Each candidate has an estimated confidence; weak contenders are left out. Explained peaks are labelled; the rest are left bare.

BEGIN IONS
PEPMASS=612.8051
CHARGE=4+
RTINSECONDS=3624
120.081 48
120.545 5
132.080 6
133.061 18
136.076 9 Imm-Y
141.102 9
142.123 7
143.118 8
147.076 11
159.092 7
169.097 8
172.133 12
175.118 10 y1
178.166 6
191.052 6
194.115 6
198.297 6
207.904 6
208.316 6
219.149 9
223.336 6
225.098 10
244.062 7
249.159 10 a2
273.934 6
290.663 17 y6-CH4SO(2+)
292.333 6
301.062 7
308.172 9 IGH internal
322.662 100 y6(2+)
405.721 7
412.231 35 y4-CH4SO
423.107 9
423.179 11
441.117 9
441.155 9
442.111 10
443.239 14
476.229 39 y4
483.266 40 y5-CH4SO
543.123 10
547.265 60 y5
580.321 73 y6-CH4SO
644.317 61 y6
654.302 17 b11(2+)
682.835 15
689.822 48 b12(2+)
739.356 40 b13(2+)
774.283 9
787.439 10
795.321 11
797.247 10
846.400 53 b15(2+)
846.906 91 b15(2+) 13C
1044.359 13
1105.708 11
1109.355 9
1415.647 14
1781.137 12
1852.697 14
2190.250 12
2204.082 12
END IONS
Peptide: YIGHIDIQDDHAVVDLPAGM[+15.9949]PR 0.90
Modifications: oxidation on M20
Chemical formula: C107H166N30O34S
Calculated mass: 2447.1903 Da
Error: +0.4 ppm
Measured neutral mass: 2447.191 Da

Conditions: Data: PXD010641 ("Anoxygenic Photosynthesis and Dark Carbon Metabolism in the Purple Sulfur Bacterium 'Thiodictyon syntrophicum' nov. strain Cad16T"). Sample source (organism): Candidatus Thiodictyon syntrophicum str. Cad16. Experimental condition: strain: Cad16T; genome: GCA_002813775.1; material: cells from in situ dialysis bag culture; medium: autotrophic Pfennig's medium II; setting: Lake Cadagno chemocline, in situ. The protein sample was treated with trypsin for digestion. The fragmentation method was HCD, and the measurements were made on Q Exactive.